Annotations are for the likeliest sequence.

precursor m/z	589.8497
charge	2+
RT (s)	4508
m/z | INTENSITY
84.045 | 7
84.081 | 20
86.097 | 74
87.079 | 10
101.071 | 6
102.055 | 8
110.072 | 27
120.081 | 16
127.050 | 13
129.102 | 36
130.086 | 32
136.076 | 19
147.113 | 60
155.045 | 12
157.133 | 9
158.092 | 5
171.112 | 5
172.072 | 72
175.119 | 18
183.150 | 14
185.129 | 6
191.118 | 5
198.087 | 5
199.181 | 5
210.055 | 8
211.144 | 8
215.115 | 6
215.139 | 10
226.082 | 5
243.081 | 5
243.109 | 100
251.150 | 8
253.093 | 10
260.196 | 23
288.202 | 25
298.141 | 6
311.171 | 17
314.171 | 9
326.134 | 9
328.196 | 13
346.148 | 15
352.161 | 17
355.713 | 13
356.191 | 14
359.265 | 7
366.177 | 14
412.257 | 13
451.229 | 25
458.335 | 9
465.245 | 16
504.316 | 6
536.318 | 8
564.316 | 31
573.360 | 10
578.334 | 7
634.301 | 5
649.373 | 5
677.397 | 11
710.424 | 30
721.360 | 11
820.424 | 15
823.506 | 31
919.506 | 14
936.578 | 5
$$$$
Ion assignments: {"y1+ +K": 147.113, "y2+ +I": 260.196, "y3+ +V": 359.265, "y4+ +V": 458.335, "y5+ +D": 573.360, "y6+ +H": 710.424, "y6++": 355.713, "y7+ +I": 823.506, "y7++": 412.257, "y8+ +I": 936.578, "y9++ +A": 504.316, "b2+ +GN": 172.072, "b3+ +A": 243.109, "b4+ +I": 356.191, "b7+ +IHD": 721.360, "b8+ +V": 820.424, "b9+ +V": 919.506, "y1-H2O+": 129.102, "y1-NH3+": 130.086, "b2-NH3+": 155.045, "b3-NH3+": 226.082, "a3+": 215.115, "a4+": 328.196, "internal AI-CO": 157.133, "internal AI": 185.129, "internal IH": 251.150, "internal HD": 253.093, "internal DVV": 314.171, "internal HDV": 352.161, "internal IHD": 366.177, "internal HDVV": 451.229, "internal IHDV": 465.245, "immonium K-NH3": 84.081, "immonium L/I": 86.097, "immonium H": 110.072}
Peptide call: GNAIIHDVVIK (0.99)
Calculated mass: 1177.6819 Da
Bond coverage: 9 of 10
Protein match: Protein F37C4.5 (CELE_ZK1055.7, O76449)
Position in protein: 64-74
Observed mass: 1177.685 Da
Residues the ladder does not order: G1-N2

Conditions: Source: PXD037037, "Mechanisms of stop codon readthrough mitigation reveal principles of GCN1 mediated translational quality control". The study covers Caenorhabditis elegans and Homo sapiens. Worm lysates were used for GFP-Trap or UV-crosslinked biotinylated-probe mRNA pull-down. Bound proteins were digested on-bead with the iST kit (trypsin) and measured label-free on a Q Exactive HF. Cleaved with trypsin. For these measurements the instrument was Q Exactive HF and fragmentation was done by HCD.